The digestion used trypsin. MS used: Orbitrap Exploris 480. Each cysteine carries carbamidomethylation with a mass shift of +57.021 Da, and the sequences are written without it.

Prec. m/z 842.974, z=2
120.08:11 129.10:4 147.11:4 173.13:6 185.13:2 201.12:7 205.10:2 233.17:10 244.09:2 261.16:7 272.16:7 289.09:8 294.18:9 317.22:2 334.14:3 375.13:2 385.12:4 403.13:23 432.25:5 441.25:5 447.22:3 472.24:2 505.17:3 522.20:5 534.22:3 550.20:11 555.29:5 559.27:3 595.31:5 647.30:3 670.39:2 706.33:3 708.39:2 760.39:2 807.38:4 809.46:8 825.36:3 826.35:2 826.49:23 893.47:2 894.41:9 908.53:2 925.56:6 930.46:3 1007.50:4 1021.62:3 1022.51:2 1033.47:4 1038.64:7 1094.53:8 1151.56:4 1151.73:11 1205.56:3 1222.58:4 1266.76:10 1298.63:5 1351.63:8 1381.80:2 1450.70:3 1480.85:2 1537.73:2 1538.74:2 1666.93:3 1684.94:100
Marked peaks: 826.49 (y(7)), 925.56 (y(8)), 1038.64 (y(9)), 1151.73 (y(10)), 1266.76 (y(11)), 1480.85 (y(13)), 205.10 (b(2)), 534.22 (b(5)), 647.30 (b(6)), 760.39 (b(7)), 809.46 (y(7)-17), 908.53 (y(8)-17), 1021.62 (y(9)-17), 1684.94 (precursor), 120.08 (Imm-F)
Assignment: GFVDDILVPSITRPR
Posterior probability: 0.99
Modifications: none; Molecular formula: C76H125N21O22; Share of listed intensity explained: 46%; Bonds covered: 6 of 14; Neutral mass: 1683.933 Da